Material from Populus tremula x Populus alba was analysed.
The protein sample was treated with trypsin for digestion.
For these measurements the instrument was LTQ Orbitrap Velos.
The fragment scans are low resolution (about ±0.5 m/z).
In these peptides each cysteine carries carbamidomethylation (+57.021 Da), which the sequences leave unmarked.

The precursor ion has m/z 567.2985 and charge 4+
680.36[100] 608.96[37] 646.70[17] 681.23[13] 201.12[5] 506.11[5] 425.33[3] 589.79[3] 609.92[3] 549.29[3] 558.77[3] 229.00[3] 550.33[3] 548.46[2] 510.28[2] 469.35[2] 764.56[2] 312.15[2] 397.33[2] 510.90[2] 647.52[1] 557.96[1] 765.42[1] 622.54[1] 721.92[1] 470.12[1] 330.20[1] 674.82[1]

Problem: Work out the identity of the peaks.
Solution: 680.36 = b12²⁺ or y17³⁺, 608.96 = y15³⁺, 646.70 = y16³⁺ or y5, 425.33 = b4-H2O

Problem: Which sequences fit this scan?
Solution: DITLGFVDLLRDDFVEKDR (confidence 0.99)

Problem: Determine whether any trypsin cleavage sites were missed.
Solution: Yes, 2; the enzyme did not cut after R11 and K17.